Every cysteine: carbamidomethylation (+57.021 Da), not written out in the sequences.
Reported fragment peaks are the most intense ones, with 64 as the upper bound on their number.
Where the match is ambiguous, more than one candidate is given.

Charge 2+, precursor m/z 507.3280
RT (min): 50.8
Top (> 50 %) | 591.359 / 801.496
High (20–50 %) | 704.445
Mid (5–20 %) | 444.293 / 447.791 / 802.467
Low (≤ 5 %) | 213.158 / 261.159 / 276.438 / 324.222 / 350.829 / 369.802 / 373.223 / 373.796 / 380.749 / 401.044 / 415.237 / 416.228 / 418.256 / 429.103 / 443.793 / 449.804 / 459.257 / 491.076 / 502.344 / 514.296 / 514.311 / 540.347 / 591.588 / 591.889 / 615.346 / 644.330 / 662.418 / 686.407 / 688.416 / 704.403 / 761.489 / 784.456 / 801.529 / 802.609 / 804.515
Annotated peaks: [(444.293, "y4"), (591.359, "y5 +F"), (704.445, "y6 +L"), (801.496, "y7 +P"), (213.158, "b2 +VI"), (261.159, "int. LF")]
Proposed peptides:
- VIPLFGVIR - secure, 99%
PTMs: none
Chemical formula: C50H84N12O10
Calculated mass: 1012.6433 Da
Precursor error: -1.9 ppm
Share of listed intensity explained: 71%
Backbone bonds with an ion: 4 of 8
Species: Caulobacter vibrioides

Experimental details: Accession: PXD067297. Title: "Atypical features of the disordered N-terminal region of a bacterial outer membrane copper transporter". Sample from Caulobacter vibrioides NA1000. The sample: strain: NA1000; medium: PYE. Peptides were generated by digestion with trypsin. The experiment used timsTOF Pro as its mass spectrometer.